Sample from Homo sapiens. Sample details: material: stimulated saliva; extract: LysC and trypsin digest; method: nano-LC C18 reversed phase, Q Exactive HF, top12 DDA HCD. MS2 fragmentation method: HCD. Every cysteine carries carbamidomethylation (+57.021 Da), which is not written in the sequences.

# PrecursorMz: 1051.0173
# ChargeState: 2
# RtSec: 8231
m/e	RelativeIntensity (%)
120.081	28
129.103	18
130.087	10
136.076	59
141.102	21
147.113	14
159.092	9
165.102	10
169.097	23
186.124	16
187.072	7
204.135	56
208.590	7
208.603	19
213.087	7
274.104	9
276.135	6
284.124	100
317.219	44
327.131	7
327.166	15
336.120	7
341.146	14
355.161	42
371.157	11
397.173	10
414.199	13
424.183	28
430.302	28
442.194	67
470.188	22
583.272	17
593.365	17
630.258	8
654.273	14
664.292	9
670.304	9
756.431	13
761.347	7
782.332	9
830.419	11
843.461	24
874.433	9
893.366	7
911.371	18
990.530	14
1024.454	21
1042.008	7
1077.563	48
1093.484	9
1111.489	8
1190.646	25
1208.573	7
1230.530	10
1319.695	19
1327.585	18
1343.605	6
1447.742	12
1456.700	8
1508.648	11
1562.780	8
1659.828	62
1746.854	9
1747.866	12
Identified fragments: F immonium at 120.08, y1-H2O at 129.10, y1-NH3 at 130.09, Y immonium at 136.08, a2 at 141.10, y1 at 147.11, b2 at 169.10, y2-H2O at 186.12, int(AD) at 187.07, y2 at 204.14, int(PD) at 213.09, int(DAS) at 274.10, b3 at 284.12, y3 at 317.22, int(YY) at 327.13, a4 at 327.17, int(PDQ) at 341.15, b4 at 355.16, int(DASP) at 371.16, a5 at 414.20, b5-H2O at 424.18, y4 at 430.30, b5 at 442.19, int(PDQE) at 470.19, int(PDQEI) at 583.27, y5 at 593.37, b7 at 654.27, int(PDQEIS) at 670.30, y6 at 756.43, b8 at 782.33, y14++ at 830.42, y7 at 843.46, b9-H2O at 893.37, b9 at 911.37, y8 at 990.53, b10 at 1024.45, p-H2O++ at 1042.01, y9 at 1077.56, b11-H2O at 1093.48, b11 at 1111.49, y10 at 1190.65, y11 at 1319.70, b13-H2O at 1327.59, y12 at 1447.74, b14 at 1508.65, y13 at 1562.78, y14 at 1659.83, y15 at 1746.85, y15 isotope at 1747.87
Peptide candidates: {"PADASPDQEISFSYYLIGK": "almost certain, 99%"}
Chemical formula: C96H141N21O32; Theoretical neutral mass: 2100.0052 Da; Backbone bonds with an ion: 17 of 18; From protein: Alpha-2-macroglobulin-like protein 1 (A2ML1, A8K2U0); Residues: 478-496